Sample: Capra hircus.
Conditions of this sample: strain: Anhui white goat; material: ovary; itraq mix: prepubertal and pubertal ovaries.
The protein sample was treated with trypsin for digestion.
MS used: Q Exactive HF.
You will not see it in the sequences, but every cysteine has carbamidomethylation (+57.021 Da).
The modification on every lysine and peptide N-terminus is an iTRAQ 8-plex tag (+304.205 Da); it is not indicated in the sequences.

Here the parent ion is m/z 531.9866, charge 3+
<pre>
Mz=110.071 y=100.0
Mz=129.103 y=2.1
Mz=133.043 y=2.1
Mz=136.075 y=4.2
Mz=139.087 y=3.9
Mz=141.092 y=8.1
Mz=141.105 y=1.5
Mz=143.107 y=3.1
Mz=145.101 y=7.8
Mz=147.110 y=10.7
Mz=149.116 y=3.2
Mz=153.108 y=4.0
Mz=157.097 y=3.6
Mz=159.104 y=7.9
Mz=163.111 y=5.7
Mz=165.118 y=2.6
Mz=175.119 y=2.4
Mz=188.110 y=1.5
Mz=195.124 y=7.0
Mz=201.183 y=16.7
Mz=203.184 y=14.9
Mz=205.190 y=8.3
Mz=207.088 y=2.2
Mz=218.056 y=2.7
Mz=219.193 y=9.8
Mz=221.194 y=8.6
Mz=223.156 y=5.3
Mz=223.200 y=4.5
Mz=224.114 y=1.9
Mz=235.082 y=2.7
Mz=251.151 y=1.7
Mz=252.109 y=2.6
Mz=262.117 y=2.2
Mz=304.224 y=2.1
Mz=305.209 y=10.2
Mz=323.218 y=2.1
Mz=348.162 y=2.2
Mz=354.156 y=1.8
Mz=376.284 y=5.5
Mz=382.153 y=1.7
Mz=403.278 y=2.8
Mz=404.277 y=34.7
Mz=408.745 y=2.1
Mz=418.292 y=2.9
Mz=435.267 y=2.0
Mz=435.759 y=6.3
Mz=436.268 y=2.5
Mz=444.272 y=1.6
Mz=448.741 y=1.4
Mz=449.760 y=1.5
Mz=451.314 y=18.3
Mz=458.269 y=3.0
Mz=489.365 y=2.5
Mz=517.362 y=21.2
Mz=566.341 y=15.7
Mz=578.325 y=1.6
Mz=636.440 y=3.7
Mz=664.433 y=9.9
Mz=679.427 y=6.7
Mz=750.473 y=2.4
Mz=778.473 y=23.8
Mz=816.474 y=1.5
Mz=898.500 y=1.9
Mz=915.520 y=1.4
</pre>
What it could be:
#1 VLFNHIDK	0.99
Calculated monoisotopic mass: 1592.9500 Da; Precursor error: -7.5 ppm; Intensity explained: 60%; Backbone bonds with an ion: 7 of 7; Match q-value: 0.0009; Observed mass: 1592.938 Da; Order taken from the database: none
What each peak is:
| m/z | ion |
|---|---|
| 451.314 | y1+ |
| 566.341 | y2+ |
| 679.427 | y3+ |
| 816.474 | y4+ |
| 408.745 | y4++ |
| 404.277 | b1+ |
| 517.362 | b2+ |
| 664.433 | b3+ |
| 778.473 | b4+ |
| 915.520 | b5+ |
| 458.269 | b5++ |
| 898.500 | b5-NH3+ |
| 449.760 | b5-NH3++ |
| 376.284 | a1+ |
| 489.365 | a2+ |
| 636.440 | a3+ |
| 750.473 | a4+ |
| 223.156 | internal-HI-CO |
| 224.114 | internal-NH-CO |
| 251.151 | internal-HI |
| 252.109 | internal-NH |
| 262.117 | internal-FN |
| 110.071 | immonium H |
| 305.209 | intact tag |